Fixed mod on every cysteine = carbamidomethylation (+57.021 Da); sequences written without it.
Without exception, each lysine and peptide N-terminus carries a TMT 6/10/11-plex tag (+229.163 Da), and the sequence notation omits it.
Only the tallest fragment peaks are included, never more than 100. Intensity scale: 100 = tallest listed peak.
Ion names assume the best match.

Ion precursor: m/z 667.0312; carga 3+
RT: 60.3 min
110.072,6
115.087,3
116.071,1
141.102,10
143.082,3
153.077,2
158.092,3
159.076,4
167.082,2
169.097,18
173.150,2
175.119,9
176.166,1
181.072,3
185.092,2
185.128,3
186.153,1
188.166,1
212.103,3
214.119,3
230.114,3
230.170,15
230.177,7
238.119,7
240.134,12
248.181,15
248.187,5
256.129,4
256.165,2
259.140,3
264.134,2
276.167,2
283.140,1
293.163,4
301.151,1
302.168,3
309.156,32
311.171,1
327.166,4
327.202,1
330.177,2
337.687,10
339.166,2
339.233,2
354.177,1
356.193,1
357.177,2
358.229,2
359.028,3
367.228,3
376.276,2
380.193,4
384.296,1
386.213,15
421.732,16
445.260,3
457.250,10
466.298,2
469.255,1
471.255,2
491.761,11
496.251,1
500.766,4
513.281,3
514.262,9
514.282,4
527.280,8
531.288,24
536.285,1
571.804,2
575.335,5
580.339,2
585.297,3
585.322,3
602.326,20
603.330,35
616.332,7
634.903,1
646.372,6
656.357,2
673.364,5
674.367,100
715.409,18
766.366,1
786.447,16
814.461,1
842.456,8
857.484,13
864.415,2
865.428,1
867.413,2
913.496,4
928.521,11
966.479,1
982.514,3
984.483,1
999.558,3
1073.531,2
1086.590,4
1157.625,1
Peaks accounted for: 175.119 = y1 +R | 276.167 = y2 +T | 531.288 = y5 +PSA | 602.326 = y6 +A | 715.409 = y7 +L | 786.447 = y8 +A | 857.484 = y9 +A | 928.521 = y10 +A | 999.558 = y11 +A | 1086.590 = y12 +S | 1157.625 = y13 +A | 445.260 = b3 +SGA | 603.330 = b5 +SA | 674.367 = b6 +A | 842.456 = b8 +PA | 913.496 = b9 +A | 158.092 = y1-NH3 | 259.140 = y2-NH3 | 330.177 = y3-NH3 | 513.281 = y5-H2O | 514.262 = y5-NH3 | 585.297 = y6-NH3 | 514.282 = b4-H2O | 585.322 = b5-H2O | 656.357 = b6-H2O | 982.514 = b10-H2O | 575.335 = a5 | 646.372 = a6 | 814.461 = a8 | 115.087 = AA-CO internal | 141.102 = AP-CO internal | 143.082 = AA internal | 159.076 = AS internal | 167.082 = PS-H2O internal | 169.097 = AP internal | 185.092 = PS internal | 185.128 = AL internal | 212.103 = ASA-H2O internal | 214.119 = AAA internal | 230.114 = ASA internal | 238.119 = APS-H2O internal | 240.134 = AAP internal | 256.129 = APS internal | 256.165 = AAL internal | 301.151 = ASAA internal | 311.171 = AAPA internal | 327.166 = SAAP internal | 327.202 = AAAL internal | 357.177 = PSAT internal | 230.170 = tag ion
Peptide: SGASAAPAASAAAALAPSATR (prob. 0.99)
Modified residues: only the fixed ones | Molecular formula: C81[13C]4H144N25[15N]O29 | Theoretical neutral mass: 1998.0697 Da | Backbone bonds with an ion: 14 of 20 | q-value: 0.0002 | Protein match: Centromere protein V (CENPV, Q7Z7K6) | Precursor neutral mass: 1998.072 Da | Residues whose order the peaks leave open: S1-A3, S4-A5, P7-A8, P17-A19

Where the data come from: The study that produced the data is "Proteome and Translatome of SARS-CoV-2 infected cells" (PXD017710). The sample was prepared from Homo sapiens. The sample: run type: fraction series; material: cells; fraction: 5. Proteins were proteolysed with trypsin. Note that the data were acquired on Q Exactive HF with HCD fragmentation.